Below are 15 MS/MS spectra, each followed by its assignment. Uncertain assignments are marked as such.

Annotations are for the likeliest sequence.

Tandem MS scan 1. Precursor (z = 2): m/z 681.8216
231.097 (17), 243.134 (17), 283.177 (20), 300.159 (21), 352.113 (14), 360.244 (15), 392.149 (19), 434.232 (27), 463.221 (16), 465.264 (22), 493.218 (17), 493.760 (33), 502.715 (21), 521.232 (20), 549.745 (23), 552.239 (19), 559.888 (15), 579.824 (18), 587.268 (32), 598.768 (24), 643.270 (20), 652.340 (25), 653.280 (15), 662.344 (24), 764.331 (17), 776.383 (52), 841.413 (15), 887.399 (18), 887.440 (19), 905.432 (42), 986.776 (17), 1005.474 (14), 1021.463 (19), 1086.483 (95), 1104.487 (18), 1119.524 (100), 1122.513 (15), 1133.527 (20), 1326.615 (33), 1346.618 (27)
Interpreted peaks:
y7: 776.383
y8: 905.432
b5: 587.268
y4: 434.232
y6: 662.344
y10-NH3²⁺: 552.239
y8-H2O: 887.399
b2: 243.134
What it could be:
1) IETNENN[+0.9840]LESAK 65%
2) IETNEN[+0.9840]NLESAK 5%
3) something unlisted 30%

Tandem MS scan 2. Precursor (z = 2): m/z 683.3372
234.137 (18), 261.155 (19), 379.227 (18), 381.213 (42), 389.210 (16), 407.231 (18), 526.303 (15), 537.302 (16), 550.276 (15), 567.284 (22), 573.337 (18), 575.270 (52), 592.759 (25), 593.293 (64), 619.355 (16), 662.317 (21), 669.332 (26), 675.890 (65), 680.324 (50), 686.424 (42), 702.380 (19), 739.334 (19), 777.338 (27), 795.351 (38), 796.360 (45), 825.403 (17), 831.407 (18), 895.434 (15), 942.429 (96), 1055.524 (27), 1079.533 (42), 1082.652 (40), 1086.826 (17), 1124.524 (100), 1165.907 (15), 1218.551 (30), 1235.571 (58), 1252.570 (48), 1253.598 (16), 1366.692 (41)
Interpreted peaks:
y10: 1124.524
y5: 593.293
y6: 680.324
y3: 381.213
y7: 795.351
y7-H2O: 777.338
y6-H2O: 662.317
b4-NH3: 407.231
What it could be:
1) LQS[-18.0106]LFDSPDFSK 90%
Molecular formula: C63H92N14O20; Theoretical neutral mass: 1364.6612 Da; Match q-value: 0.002; Species: Homo sapiens

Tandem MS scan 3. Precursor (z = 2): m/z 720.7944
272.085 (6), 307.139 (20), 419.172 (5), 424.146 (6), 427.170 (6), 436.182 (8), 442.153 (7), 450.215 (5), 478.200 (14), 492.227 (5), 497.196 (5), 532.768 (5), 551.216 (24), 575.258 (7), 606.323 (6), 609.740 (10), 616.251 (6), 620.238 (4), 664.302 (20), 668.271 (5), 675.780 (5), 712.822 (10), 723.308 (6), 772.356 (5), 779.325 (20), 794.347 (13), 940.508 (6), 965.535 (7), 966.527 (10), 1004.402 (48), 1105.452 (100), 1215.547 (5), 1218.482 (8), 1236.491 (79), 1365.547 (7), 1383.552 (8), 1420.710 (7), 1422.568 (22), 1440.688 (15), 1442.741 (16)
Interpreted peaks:
y10: 1105.452
y11: 1236.491
y9: 1004.402
y4: 551.216
y6: 779.325
y5: 664.302
y2: 307.139
y11-H2O²⁺: 609.740
y11-H2O: 1218.482
y12: 1383.552
y3: 436.182
y12-H2O: 1365.547
b4-H2O: 419.172
What it could be:
1) GFMTN[-17.0265]GADIDEC[+57.0215]K 70%
2) something unlisted 30%

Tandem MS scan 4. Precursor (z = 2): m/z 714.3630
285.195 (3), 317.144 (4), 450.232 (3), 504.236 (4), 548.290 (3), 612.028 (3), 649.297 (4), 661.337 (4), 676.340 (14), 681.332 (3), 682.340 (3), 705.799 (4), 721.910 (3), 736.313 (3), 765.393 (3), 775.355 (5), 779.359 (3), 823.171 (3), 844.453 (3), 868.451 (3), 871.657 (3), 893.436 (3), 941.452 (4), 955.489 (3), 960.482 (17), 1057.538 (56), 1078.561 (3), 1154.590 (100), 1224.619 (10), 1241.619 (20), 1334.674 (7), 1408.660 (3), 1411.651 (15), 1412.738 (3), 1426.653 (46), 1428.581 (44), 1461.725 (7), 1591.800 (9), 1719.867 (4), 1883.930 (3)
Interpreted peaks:
y10: 1154.590
y9: 1057.538
y11: 1241.619
y8: 960.482
y5: 649.297
b5-H2O: 450.232
What it could be:
1) VSSPPPTIMQQN[+0.9840]K 50%
2) VSSPPPTIMQQ[+0.9840]NK 15%
3) VSSPPPTIMQ[+0.9840]QNK 15%
4) something unlisted 20%
Species: Homo sapiens

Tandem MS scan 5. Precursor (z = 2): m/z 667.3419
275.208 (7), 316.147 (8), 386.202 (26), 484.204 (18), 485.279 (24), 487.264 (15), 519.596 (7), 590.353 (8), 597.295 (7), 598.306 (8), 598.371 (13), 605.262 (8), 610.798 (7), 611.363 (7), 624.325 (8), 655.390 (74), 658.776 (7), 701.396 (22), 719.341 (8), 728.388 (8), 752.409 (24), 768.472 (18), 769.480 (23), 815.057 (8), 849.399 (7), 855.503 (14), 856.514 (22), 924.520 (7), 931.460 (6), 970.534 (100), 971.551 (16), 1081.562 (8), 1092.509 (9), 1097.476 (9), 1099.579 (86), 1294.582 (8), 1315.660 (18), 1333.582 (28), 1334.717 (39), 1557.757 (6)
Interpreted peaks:
y9: 970.534
y10: 1099.579
y6: 655.390
y4: 485.279
y7: 768.472
y8: 855.503
y5: 598.371
y10-H2O: 1081.562
b8: 849.399
What it could be:
1) SFEN[+0.9840]SLGINVPR 99%
Molecular formula: C58H92N16O20; Theoretical neutral mass: 1332.6674 Da; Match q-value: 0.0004; Species: Homo sapiens

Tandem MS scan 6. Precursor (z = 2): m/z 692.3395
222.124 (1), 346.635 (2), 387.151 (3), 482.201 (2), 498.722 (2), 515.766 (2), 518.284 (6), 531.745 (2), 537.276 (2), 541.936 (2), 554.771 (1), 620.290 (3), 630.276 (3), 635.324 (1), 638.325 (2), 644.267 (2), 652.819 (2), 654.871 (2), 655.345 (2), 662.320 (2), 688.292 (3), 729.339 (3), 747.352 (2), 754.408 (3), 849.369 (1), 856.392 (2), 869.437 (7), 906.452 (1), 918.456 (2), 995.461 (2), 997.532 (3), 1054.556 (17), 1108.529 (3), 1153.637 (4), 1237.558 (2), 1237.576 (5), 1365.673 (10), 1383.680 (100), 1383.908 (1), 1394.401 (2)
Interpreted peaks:
prec: 1383.680
y9: 1054.556
y7: 869.437
y4: 518.284
b11: 1237.576
y10: 1153.637
b10: 1108.529
b7: 729.339
b4: 387.151
b6: 630.276
y6: 754.408
y8: 997.532
y5: 655.345
b9: 995.461
y5-NH3: 638.325
b8-NH3: 849.369
b10²⁺: 554.771
What it could be:
1) DDVGKN[+0.9840]VHELEK 99%
Molecular formula: C58H94N16O23; Theoretical neutral mass: 1382.6678 Da; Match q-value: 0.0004

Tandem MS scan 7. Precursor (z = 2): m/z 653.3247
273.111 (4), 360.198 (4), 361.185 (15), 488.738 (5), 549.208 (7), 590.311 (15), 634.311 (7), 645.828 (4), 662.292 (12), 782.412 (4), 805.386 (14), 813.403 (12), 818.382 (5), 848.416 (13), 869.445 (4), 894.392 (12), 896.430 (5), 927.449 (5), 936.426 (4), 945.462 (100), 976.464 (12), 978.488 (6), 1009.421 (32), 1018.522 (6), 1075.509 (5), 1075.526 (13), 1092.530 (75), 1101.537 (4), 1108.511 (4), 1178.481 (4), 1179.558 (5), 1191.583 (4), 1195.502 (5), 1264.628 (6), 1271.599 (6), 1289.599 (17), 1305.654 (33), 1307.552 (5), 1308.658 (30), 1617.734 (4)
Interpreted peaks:
y7: 945.462
y8: 1092.530
b3: 361.185
y6: 848.416
int PC[+57.0215]YQL: 662.292
y8-NH3: 1075.509
y9: 1191.583
What it could be:
1) NVFPC[+57.0215]YQLHK 80%
2) something unlisted 20%

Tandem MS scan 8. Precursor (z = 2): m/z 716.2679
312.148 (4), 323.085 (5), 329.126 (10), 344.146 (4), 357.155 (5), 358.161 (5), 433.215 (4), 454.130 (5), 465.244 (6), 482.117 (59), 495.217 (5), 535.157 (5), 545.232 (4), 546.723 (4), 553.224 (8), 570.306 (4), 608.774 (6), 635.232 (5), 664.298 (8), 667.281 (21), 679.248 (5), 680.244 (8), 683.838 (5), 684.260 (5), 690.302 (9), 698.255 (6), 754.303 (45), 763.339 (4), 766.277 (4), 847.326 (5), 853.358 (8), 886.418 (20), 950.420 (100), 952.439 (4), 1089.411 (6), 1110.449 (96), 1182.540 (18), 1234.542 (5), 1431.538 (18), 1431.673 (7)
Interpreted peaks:
y8: 950.420
y9: 1110.449
b3: 482.117
y6: 754.303
y8-CH4SO: 886.418
prec: 1431.538
y6-CH4SO: 690.302
y4: 553.224
y7: 853.358
a3: 454.130
y9-H2O²⁺: 546.723
What it could be:
1) C[+119.0041]VC[+57.0215]PVSNAM[+15.9949]C[+57.0215]R 85%
2) something unlisted 15%
Molecular formula: C52H90N18O19S5; Theoretical neutral mass: 1430.5233 Da; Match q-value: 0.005; Species: Homo sapiens

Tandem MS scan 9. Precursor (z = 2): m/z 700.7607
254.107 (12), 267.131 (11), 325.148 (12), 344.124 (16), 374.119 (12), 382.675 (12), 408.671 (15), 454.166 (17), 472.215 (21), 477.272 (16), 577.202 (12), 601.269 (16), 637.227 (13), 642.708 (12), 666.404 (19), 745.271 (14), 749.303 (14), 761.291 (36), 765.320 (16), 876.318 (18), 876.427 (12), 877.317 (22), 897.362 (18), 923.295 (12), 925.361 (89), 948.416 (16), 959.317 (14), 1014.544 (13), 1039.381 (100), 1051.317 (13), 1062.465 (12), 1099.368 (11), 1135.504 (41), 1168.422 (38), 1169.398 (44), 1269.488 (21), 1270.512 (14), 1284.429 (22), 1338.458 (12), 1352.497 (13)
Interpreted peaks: none
What it could be: none found

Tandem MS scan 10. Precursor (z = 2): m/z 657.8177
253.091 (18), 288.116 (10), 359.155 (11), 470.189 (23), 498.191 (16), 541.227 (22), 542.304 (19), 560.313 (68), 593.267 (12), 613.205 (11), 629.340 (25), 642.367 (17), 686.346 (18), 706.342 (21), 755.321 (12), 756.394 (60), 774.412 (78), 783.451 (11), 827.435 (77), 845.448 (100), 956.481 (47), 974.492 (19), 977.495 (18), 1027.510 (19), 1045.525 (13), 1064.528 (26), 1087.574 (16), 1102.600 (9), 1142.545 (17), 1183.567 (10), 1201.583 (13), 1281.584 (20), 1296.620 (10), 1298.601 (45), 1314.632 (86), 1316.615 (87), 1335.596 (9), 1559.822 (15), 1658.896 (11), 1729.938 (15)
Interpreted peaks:
y8: 845.448
prec: 1314.632
y7: 774.412
y8-H2O: 827.435
y5: 560.313
y7-H2O: 756.394
y9: 956.481
b5: 470.189
b6: 541.227
y5-H2O: 542.304
y10: 1027.510
y11: 1142.545
b8: 755.321
b4: 359.155
b3: 288.116
What it could be:
1) ATDAE[-18.0106]ADVASLNR 80%
2) ATDAEAD[-18.0106]VASLNR 5%
3) something unlisted 15%

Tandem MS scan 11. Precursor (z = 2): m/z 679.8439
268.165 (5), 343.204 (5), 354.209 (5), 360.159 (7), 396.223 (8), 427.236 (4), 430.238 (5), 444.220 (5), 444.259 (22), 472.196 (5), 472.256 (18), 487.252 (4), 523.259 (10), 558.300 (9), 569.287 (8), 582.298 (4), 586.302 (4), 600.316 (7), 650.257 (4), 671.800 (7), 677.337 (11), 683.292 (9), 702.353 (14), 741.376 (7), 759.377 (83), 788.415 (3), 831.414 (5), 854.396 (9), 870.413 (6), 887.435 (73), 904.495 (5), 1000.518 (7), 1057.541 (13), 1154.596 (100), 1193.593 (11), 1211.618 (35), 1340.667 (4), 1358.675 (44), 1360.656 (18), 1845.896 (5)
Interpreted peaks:
y13: 1154.596
y9: 759.377
y10: 887.435
prec: 1358.675
y14: 1211.618
a5: 444.259
b5: 472.256
y8: 702.353
y12: 1057.541
y14-H2O: 1193.593
y6: 558.300
y13-NH3²⁺: 569.287
int PGLQ: 396.223
y11: 1000.518
b6: 600.316
y10-NH3: 870.413
y10²⁺: 444.220
y4: 430.238
int PGL: 268.165
b6-H2O: 582.298
What it could be:
1) FGPGLQGGSAGSPAR 99%
Molecular formula: C58H91N19O19; Theoretical neutral mass: 1357.6739 Da; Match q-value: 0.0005; Species: Homo sapiens

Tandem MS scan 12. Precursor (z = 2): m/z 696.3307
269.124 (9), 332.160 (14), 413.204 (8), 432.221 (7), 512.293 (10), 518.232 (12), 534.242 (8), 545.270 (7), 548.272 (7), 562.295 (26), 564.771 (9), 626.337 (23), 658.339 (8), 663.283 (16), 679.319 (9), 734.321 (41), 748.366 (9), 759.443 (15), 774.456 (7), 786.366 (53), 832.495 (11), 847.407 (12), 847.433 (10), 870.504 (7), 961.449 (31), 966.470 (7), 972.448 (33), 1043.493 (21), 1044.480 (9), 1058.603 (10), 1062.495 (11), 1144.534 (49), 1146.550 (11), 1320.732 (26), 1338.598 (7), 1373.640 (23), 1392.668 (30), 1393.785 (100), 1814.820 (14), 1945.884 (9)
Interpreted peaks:
y6: 734.321
y8: 961.449
y5: 663.283
y7: 847.407
y9: 1062.495
y9-H2O: 1044.480
b4-H2O: 413.204
b6: 658.339
y4: 534.242
What it could be:
1) DLTTNLAEEEEK 99%
Molecular formula: C57H94N14O26; Theoretical neutral mass: 1390.6464 Da; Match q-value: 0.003; Species: Homo sapiens

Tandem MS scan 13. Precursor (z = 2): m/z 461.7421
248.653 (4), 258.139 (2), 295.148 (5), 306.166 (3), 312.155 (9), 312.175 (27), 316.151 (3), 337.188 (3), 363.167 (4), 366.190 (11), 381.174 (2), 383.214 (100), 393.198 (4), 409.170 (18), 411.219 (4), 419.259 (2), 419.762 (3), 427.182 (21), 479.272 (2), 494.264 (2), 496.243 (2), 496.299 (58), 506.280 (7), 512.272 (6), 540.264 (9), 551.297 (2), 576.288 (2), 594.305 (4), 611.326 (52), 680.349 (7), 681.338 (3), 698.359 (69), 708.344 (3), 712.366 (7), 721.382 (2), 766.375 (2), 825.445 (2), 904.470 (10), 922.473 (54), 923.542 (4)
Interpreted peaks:
y3: 383.214
y6: 698.359
y4: 496.299
prec: 922.473
y5: 611.326
y2: 312.175
b4: 427.182
b4-H2O: 409.170
y3-NH3: 366.190
b5: 540.264
b3: 312.155
y6-H2O: 680.349
a5: 512.272
y2-NH3: 295.148
y5-NH3: 594.305
y4²⁺: 248.653
y6-NH3: 681.338
y5²⁺: 306.166
int LSD: 316.151
y4-NH3: 479.272
What it could be:
1) [-18.0106]-ELSDIAHR 75%
2) something unlisted 25%

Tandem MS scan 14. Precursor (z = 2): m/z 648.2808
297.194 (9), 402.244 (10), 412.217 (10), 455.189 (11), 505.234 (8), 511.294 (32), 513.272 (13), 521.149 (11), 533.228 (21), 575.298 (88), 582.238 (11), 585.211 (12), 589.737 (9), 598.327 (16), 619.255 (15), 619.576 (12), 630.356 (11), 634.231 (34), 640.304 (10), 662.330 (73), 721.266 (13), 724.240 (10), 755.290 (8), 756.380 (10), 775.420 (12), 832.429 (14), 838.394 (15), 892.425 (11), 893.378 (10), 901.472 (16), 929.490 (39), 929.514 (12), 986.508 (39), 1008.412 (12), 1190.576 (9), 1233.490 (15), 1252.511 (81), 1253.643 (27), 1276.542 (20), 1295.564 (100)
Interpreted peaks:
prec: 1295.564
y5: 575.298
y6: 662.330
y10: 986.508
y9: 929.490
b6: 634.231
y8: 832.429
b7: 721.266
y7: 775.420
b5: 521.149
What it could be:
1) C[+119.0041]SGPGLSP[+15.9949]GMVR 75%
2) C[+119.0041]SGPGLSPGM[+15.9949]VR 10%
Species: Homo sapiens

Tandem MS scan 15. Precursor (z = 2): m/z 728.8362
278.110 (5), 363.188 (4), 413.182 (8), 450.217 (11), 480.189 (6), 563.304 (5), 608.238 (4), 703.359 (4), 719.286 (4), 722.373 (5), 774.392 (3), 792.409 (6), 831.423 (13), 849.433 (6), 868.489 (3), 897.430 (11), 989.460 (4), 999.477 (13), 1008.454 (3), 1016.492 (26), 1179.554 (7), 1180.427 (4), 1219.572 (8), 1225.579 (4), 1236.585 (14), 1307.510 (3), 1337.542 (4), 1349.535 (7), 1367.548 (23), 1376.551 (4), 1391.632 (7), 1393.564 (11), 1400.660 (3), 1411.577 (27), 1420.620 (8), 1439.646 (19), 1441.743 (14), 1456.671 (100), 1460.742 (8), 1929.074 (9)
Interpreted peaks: none
What it could be: unknown

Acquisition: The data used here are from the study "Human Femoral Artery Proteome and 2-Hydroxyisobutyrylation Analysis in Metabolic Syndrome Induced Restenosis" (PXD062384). The sample under study is from Homo sapiens. Protease: trypsin. Instrument for these spectra: timsTOF Pro. Charge deconvolution was applied to those fragments whose charge was readable.